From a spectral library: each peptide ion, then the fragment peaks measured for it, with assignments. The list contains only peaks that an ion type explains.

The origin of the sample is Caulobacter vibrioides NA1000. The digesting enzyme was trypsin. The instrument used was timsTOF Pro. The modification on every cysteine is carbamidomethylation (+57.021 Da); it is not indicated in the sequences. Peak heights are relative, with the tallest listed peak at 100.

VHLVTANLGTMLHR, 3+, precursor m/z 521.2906
350.217	30	b3
414.231	14	y7++
425.256	6	y3
449.284	8	b4
515.621	7	precursor-NH3+++
532.325	9	b5-H2O
539.270	18	y4-NH3
550.339	16	b5
556.303	18	y4
621.372	29	b6
640.326	10	y5-NH3
657.348	51	y5
696.359	13	y6-H2O
697.356	16	y6-NH3
714.370	100	y6
735.415	38	b7
827.454	22	y7
941.492	10	y8
1113.584	6	y10
1325.732	23	y12
1444.775	18	y13-H2O
Confidence: 99%

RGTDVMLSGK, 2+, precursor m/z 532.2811
291.164	3	y3
404.250	2	y4
430.200	6	b4
529.273	5	b5
632.317	3	a6
660.313	9	b6
745.399	5	a7
773.396	10	b7
860.427	4	b8
889.446	2	y9-H2O
917.448	2	b9
1063.553	100	precursor
Confidence: 99%

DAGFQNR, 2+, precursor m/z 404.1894
244.091	1	b3
272.134	3	y2-NH3
282.646	1	y4++
289.158	4	y2
333.154	1	internal-GFQ
399.210	2	y3-H2O
400.192	14	y3-NH3
417.218	28	y3
547.260	3	y4-NH3
564.286	30	y4
604.283	5	y5-NH3
621.308	100	y5
692.348	3	y6
Confidence: 99%